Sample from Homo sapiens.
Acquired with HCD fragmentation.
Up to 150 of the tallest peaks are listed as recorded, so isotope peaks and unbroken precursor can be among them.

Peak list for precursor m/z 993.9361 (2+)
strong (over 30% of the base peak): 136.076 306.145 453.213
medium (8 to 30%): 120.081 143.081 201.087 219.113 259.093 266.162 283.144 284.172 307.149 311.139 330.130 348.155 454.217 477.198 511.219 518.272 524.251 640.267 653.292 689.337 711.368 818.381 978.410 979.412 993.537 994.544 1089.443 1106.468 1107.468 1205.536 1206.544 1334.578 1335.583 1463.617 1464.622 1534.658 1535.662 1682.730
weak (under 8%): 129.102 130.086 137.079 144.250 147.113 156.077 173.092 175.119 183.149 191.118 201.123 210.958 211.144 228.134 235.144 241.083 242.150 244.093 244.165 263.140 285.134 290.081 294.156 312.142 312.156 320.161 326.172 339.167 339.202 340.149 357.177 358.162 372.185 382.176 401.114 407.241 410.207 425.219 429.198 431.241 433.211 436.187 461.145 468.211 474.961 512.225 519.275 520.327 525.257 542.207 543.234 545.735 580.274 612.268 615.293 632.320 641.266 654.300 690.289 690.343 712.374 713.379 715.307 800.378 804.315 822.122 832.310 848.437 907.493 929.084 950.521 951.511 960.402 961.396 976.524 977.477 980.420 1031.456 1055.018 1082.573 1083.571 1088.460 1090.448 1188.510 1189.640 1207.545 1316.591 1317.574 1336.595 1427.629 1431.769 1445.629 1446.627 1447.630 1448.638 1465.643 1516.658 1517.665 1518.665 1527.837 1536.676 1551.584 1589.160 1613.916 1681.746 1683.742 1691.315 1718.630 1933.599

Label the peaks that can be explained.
{"120.081": "imm F", "129.102": "y1-H2O", "130.086": "y1-NH3", "136.076": "imm Y", "137.079": "imm Y iso1", "143.081": "b1", "147.113": "y1", "173.092": "internal-AE-CO", "191.118": "internal-FA-CO", "201.087": "internal-AE", "219.113": "internal-FA", "228.134": "internal-VQ", "241.083": "internal-EE-H2O", "259.093": "internal-EE", "266.162": "y2-H2O", "283.144": "internal-YF-CO", "284.172": "y2", "285.134": "internal-FH", "290.081": "internal-C[+57.0215]E", "306.145": "b2", "307.149": "b2 iso1", "311.139": "internal-YF", "312.142": "internal-YF iso1", "330.130": "internal-AEE", "339.167": "internal-EVQ-H2O", "340.149": "internal-EEV-H2O", "348.155": "internal-FAE", "357.177": "internal-EVQ", "358.162": "internal-EEV", "382.176": "internal-YFA", "425.219": "a3", "429.198": "internal-AEEV", "431.241": "y3", "453.213": "b3", "454.217": "b3 iso1", "461.145": "internal-C[+57.0215]EGN", "477.198": "internal-FAEE", "511.219": "internal-YFAE", "512.225": "internal-YFAE iso1", "518.272": "y4", "519.275": "y4 iso1", "524.251": "b4", "525.257": "b4 iso1", "615.293": "y5-NH3", "632.320": "y5", "653.292": "b5", "654.300": "b5 iso1", "689.337": "y6", "690.343": "y6 iso1", "818.381": "y7", "960.402": "y8-H2O", "978.410": "y8", "979.412": "y8 iso1", "980.420": "y8 iso2", "1088.460": "y9-H2O", "1089.443": "y9-NH3", "1090.448": "y9-NH3 iso1", "1106.468": "y9", "1107.468": "y9 iso1", "1188.510": "y10-NH3", "1205.536": "y10", "1206.544": "y10 iso1", "1207.545": "y10 iso2", "1334.578": "y11", "1335.583": "y11 iso1", "1336.595": "y11 iso2", "1463.617": "y12", "1464.622": "y12 iso1", "1516.658": "y13-H2O", "1534.658": "y13", "1535.662": "y13 iso1", "1536.676": "y13 iso2"}

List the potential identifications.
[+43.0058]-VYFAEEVQC[+57.0215]EGNSFHK
Chance of being right: 99%